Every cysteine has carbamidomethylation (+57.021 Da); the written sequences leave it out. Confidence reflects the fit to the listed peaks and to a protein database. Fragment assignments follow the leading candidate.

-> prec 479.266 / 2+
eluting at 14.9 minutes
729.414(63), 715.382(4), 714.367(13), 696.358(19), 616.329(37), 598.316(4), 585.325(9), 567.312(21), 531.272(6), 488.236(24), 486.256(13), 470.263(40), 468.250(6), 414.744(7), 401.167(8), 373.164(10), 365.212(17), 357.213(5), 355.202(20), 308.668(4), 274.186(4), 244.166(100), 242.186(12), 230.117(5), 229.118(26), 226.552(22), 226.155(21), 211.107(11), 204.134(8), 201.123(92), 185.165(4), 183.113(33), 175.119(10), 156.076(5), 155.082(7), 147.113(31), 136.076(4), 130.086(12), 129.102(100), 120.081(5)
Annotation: 147.113 is y1; 244.166 is y2; 488.236 is y4; 616.329 is y5; 308.668 is y5^2; 729.414 is y6; 365.212 is y6^2; 414.744 is y7^2; 229.118 is b2; 585.325 is b5; 714.367 is b6; 129.102 is y1-H2O; 130.086 is y1-NH3; 226.155 is y2-H2O; 355.202 is y3-H2O; 598.316 is y5-H2O; 211.107 is b2-H2O; 567.312 is b5-H2O; 696.358 is b6-H2O; 201.123 is a2; 470.263 is prec-H2O^2; 242.186 is int(LK); 357.213 is int(LKD); 486.256 is int(LKDE)
Interpretation: EVLKDEPK
Match probability: 99%
Calculated mass: 956.5179 Da
Share of listed intensity explained: 83%
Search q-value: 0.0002
From protein: Probable 2,3-bisphosphoglycerate-independent phosphoglycerate mutase (apgM, A0ABX5QQ66)
Measured neutral mass: 956.517 Da
Stretches of unproven order: none

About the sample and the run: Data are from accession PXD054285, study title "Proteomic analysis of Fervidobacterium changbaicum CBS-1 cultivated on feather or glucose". Derived from Fervidobacterium changbaicum. Sample details: strain: CBS-1; genome: CP026721. Enzyme: trypsin. Acquisition was done on Orbitrap Exploris 480.